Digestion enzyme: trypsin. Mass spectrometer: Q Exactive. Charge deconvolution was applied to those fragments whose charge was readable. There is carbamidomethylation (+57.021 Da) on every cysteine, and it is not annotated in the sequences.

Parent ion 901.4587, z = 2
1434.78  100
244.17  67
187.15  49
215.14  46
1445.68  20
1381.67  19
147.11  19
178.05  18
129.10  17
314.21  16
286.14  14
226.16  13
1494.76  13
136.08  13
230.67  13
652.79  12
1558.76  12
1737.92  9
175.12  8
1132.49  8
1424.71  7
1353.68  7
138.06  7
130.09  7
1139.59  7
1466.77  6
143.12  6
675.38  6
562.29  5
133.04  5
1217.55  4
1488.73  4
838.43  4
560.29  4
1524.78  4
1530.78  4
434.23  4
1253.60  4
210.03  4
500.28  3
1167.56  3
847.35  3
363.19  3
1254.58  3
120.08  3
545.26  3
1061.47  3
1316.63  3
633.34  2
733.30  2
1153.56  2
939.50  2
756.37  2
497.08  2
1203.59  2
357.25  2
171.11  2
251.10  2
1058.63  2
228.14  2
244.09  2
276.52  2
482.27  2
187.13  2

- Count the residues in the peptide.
  16 residues in total.

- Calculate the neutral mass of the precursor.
  1800.903 Da, from (m/z − 1.00728) × 2.

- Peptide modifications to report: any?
  Affirmative: oxidation on M12.

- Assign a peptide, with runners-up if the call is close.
  TLVADVNADRNM(ox)EIPK
Confidence: 99%

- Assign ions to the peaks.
  y2 (244.17) | a2 (187.15) | b2 (215.14) | b13 (1445.68) | y1 (147.11) | y1-H2O (129.10) | b3 (314.21) | internal VAD (286.14) | y2-H2O (226.16) | b14-CH4SO (1494.76) | b14 (1558.76) | y12-CH4SO (1353.68) | y1-NH3 (130.09) | y10-CH4SO (1139.59) | y13 (1488.73) | b5 (500.28) | b12 (1316.63) | y5 (633.34) | y10 (1203.59) | y3 (357.25) | b5-H2O (482.27)

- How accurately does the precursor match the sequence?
  Taking 901.4593 as the calculated m/z, the error equals -0.6 ppm.

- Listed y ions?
  y1, y2, y3, y5, y10 and y13.

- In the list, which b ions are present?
  b2, b3, b5, b12, b13 and b14.

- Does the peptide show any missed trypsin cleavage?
  1, after R10.